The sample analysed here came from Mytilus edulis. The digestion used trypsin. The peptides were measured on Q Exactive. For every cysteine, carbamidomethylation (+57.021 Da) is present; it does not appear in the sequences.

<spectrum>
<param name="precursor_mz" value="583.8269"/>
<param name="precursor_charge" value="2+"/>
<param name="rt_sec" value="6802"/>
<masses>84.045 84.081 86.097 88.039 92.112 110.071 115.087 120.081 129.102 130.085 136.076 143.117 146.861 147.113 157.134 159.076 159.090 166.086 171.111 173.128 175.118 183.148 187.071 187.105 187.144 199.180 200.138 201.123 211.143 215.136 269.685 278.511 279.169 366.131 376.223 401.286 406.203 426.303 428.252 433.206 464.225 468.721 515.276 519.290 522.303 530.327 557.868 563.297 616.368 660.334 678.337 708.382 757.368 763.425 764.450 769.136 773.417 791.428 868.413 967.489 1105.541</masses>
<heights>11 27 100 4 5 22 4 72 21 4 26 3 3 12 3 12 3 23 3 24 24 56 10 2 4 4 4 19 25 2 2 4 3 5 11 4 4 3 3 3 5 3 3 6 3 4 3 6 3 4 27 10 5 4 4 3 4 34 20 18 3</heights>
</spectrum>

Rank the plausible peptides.
AKIDSYIPIF
ID confidence: confident

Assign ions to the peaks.
ion	m/z
imm K-NH3	84.081
imm L/I	86.097
imm D	88.039
imm F	120.081
imm Y	136.076
y_1+	166.086
int IP-CO	183.148
b_2+	200.138
int IP	211.143
y_2+	279.169
int DSY	366.131
y_3+	376.223
b_4+	428.252
b_5+	515.276
b_6-H2O+	660.334
b_6+	678.337
b_7-H2O+	773.417
b_7+	791.428

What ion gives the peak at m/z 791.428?
m/z 791.428 is due to b_7+, that is, the first 7 residues (AKIDSYI), charge 1+.

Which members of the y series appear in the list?
y1, y2 and y3.

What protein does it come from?
ATPeV0D (MEDL_1625, A0A8S3PWX2), residues 271 to 280.